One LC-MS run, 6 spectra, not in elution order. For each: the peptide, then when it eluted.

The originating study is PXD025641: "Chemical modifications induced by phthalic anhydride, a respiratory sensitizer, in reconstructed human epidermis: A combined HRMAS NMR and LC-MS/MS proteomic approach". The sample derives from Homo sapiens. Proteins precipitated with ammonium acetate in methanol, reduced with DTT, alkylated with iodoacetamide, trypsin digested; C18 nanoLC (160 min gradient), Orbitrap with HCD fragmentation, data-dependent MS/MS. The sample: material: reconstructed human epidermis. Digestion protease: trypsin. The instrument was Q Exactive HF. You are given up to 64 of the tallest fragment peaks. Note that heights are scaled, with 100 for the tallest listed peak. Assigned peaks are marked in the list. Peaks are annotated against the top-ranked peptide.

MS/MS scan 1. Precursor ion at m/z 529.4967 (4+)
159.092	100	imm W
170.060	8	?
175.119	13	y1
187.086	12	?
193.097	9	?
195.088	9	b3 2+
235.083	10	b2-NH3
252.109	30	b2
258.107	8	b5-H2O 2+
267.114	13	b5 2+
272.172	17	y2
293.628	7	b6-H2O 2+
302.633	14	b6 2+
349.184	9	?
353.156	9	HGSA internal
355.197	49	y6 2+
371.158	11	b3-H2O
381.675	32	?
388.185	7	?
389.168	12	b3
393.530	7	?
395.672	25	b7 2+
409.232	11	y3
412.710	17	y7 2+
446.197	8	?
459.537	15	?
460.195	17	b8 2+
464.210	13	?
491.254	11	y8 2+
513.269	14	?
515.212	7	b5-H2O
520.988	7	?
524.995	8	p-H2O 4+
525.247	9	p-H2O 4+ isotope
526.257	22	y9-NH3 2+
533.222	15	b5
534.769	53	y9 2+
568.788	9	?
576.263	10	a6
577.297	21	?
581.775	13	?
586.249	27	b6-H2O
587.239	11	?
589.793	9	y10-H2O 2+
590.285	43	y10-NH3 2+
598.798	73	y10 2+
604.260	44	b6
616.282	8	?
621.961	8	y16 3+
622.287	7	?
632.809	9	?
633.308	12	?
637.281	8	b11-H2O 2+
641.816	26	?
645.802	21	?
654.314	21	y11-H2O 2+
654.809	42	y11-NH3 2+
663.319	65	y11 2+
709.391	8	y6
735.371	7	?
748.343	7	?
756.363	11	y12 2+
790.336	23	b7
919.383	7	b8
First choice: NHHGSAWEQSR[Deamidated]DGSRHPR
Chance of being right: 90%
Eluted at 19.1 min

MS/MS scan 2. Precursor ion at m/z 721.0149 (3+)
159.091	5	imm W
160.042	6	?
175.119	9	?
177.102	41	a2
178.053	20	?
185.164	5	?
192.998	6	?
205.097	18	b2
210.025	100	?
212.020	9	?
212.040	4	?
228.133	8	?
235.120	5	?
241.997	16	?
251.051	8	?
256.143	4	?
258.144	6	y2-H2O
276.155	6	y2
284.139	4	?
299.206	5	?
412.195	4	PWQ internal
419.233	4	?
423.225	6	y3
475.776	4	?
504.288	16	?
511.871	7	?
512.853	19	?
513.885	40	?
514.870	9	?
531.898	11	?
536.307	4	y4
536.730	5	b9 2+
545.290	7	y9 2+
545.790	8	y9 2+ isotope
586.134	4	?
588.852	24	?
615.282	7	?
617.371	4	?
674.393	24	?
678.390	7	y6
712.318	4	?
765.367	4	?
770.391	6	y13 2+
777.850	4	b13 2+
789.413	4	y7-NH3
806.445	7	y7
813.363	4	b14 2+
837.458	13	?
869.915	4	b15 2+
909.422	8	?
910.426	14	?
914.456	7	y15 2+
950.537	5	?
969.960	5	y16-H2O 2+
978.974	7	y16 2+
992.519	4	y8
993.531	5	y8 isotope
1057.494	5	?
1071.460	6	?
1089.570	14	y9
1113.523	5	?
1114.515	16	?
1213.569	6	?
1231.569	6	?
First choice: GFEC[Carbamidomethyl]KPHSQ[Deamidated]PWQAALFEK
Chance of being right: 90%
Eluted at 91.5 min

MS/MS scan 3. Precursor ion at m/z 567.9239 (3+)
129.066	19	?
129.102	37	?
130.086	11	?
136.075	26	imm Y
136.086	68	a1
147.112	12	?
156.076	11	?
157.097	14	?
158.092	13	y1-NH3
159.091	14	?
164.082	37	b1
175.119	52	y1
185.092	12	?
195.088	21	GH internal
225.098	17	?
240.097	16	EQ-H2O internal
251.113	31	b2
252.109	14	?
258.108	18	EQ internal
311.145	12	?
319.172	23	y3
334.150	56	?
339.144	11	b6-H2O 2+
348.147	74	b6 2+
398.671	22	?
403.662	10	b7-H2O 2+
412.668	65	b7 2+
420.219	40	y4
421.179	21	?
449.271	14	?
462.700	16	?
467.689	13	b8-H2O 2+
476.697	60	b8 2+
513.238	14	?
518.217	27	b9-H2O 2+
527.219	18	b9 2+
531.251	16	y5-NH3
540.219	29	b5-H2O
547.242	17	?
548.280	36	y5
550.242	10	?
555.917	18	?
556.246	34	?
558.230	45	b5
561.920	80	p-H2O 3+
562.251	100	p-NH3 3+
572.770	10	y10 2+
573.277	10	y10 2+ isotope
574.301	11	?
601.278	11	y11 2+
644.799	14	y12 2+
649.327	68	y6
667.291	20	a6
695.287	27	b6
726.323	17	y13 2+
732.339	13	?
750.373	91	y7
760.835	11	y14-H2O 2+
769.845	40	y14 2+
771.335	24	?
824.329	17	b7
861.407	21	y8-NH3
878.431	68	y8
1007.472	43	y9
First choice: [Delta:H(2)C(2)]-HSYSGHEQTTQTGSR
Chance of being right: 90%
Eluted at 24.3 min

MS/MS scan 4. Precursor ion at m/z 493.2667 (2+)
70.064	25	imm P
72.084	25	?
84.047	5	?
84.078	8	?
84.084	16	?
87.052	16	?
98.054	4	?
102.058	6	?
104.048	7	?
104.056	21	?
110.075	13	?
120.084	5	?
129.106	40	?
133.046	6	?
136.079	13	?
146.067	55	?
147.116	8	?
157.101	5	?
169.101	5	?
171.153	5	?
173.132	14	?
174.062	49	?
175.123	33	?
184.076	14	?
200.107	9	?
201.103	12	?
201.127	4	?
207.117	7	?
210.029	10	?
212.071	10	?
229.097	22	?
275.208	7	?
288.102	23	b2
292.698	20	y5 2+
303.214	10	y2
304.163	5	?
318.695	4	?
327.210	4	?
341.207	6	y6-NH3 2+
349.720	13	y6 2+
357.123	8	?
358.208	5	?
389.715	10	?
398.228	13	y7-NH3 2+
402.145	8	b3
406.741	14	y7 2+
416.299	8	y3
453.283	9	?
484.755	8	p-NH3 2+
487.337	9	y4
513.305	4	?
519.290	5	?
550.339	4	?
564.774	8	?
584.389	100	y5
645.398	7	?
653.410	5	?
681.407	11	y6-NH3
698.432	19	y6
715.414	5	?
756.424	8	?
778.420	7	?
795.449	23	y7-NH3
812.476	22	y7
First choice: [Delta:H(2)C(2)]-M[Oxidation]NNPAIKR
Chance of being right: 90%
Eluted at 48.3 min

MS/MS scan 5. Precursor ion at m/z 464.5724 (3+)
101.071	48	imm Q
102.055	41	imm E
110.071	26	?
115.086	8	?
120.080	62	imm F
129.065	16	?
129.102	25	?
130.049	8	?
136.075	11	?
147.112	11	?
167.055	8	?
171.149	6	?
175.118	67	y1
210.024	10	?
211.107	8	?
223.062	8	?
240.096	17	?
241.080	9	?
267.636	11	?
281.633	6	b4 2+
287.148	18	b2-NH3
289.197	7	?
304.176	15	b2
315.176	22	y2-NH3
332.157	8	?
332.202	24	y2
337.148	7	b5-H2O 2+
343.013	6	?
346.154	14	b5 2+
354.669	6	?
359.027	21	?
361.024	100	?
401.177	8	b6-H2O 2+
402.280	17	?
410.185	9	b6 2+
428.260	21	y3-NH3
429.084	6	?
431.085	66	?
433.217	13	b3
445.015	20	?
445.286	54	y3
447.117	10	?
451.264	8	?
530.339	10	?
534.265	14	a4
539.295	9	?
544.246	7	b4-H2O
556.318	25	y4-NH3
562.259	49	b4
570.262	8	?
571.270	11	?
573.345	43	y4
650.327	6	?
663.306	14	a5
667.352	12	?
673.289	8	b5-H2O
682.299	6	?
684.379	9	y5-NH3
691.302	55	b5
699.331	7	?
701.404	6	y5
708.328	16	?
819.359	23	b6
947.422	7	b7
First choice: FREEEQQLR[Deamidated]R
Chance of being right: 90%
Eluted at 41.5 min

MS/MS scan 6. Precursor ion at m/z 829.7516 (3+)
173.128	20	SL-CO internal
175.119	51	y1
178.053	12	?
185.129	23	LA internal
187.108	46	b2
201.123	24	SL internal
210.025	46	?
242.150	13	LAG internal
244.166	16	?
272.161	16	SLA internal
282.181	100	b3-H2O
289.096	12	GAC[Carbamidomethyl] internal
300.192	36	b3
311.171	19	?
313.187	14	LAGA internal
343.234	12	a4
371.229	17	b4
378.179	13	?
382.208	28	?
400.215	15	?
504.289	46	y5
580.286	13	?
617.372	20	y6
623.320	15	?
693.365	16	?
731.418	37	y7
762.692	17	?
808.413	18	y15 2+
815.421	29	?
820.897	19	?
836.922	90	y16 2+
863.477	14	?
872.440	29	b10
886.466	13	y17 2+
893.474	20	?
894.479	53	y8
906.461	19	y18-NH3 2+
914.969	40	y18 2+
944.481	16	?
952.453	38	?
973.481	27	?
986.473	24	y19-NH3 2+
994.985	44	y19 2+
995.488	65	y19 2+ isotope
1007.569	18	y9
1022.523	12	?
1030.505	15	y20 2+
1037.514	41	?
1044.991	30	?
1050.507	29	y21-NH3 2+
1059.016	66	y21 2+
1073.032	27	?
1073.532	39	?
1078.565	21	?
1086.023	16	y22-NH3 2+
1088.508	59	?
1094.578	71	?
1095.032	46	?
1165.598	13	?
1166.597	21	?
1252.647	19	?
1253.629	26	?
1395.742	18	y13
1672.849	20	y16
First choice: VSLAGAC[Carbamidomethyl]GVGGYGSR[Deamidated]SLYNLGGSKR
Chance of being right: 90%
Eluted at 102.1 min